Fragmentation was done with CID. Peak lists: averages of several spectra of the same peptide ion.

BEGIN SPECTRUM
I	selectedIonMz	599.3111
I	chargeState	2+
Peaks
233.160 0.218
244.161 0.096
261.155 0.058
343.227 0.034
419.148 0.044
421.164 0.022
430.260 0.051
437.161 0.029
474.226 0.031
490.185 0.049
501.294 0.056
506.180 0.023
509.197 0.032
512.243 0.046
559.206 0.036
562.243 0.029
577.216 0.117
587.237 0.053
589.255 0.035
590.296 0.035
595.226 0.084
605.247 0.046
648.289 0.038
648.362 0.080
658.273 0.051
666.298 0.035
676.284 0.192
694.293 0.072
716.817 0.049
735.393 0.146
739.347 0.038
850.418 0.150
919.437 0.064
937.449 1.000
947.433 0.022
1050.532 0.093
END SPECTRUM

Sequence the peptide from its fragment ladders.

The uncharged mass of the precursor at m/z 599.3111 (2+) is 1196.608 Da.

y series, reading in from the C-terminus, initial value water plus a proton (19.018):
y2 244.161: +225.143 = perhaps K + P (order unknown)
y3 343.227: +99.066 = V
y4 430.260: +87.033 = S
y5 501.294: +71.034 = A
y6 648.362: +147.068 = F
y7 735.393: +87.031 = S
y8 850.418: +115.025 = D
y9 937.449: +87.031 = S
y10 1050.532: +113.083 = L/I
Whole peptide (MH+) minus the last y ion: 147.08 = F

These steps get as far as FLSDSFASV[gap 225.143], leaving the gaps open. Read L as L or I.

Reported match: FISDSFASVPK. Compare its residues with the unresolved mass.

Gap 225.143 -> PK (225.148)
Calculated mass 1196.608 Da; observed 1196.608 Da.

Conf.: confident
Peak labels: 233.160 is a2 | 244.161 is y2 | 261.155 is b2 | 343.227 is y3 | 421.164 is int DSFA | 430.260 is y4 | 437.161 is int SDSF | 501.294 is y5 | 590.296 is p-H2O^2 | 648.362 is y6 | 735.393 is y7 | 850.418 is y8 | 919.437 is y9-H2O | 937.449 is y9 | 1050.532 is y10